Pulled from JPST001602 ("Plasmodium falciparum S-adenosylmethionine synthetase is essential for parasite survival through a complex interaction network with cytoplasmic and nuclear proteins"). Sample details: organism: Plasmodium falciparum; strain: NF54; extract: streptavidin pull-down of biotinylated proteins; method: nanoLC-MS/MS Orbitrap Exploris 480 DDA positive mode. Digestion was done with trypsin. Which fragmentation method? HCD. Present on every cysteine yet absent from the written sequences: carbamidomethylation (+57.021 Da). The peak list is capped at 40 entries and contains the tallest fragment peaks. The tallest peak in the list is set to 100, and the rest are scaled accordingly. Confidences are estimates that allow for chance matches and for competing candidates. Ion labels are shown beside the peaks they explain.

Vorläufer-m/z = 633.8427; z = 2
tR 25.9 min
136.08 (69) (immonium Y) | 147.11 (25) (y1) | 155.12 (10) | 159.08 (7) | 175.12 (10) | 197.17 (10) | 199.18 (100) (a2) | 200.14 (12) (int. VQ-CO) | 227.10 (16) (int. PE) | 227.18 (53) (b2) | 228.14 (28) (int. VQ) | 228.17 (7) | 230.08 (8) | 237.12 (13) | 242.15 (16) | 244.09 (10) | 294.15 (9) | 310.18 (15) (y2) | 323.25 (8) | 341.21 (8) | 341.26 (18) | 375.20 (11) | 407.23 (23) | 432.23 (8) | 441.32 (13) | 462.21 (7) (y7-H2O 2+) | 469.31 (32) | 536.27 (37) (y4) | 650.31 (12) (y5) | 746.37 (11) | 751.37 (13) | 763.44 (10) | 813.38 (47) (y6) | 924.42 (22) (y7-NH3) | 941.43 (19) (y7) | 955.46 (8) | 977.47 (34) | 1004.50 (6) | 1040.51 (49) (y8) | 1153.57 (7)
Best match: LIVQYNPEYK
How sure: firm
Monoisotopic mass: 1265.6656 Da; Share of listed intensity explained: 62%; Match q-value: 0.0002; Termini: one end was not made by the enzyme; Order not shown by the fragments: P7-E8